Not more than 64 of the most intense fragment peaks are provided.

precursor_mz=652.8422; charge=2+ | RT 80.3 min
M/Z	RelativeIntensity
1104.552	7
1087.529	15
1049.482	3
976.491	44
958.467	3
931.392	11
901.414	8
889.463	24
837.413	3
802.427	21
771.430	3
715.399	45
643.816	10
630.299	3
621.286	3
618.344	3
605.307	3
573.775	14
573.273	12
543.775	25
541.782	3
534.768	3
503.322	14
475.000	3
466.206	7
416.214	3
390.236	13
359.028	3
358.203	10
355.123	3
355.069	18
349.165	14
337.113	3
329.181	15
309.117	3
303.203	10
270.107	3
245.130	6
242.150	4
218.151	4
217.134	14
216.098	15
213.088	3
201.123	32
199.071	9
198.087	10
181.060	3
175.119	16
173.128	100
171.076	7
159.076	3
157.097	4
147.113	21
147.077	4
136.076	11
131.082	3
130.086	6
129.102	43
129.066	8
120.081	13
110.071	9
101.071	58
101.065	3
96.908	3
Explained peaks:
- y1, 147.113
- y3, 303.203
- y4, 390.236
- y5, 503.322
- y6, 618.344
- y7, 715.399
- y7^2, 358.203
- y8, 802.427
- y9, 889.463
- y10, 976.491
- y11, 1104.552
- b2, 201.123
- b3, 329.181
- b4, 416.214
- y1-H2O, 129.102
- y1-NH3, 130.086
- y11-NH3, 1087.529
- y11-H2O^2, 543.775
- a2, 173.128
- int. GV, 157.097
- int. QS-H2O, 198.087
- int. PD, 213.088
- int. QS, 216.098
- int. LQ, 242.150
- imm(Q), 101.071
Peptide: SLQSSSPDLSGVK
Match confidence: 0.90
Other contenders: -
Mods: none
Formula: C54H93N15O22
Precursor mass error: +6.0 ppm
Intensity explained: 68%
Cleavages seen: 10 of 12
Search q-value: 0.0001
Neutral mass: 1303.670 Da

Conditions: Sample details: organism: cyanobacterial consortium (Candidatus Phormidium alkaliphilum with heterotrophic bacteria); material: cell pellet; treatment: 13C-bicarbonate (2% 13C); setting: stirred photobioreactor, 16:8 h light:dark. Peptides were produced with trypsin as the protease. Spectra were recorded on Q Exactive using HCD fragmentation.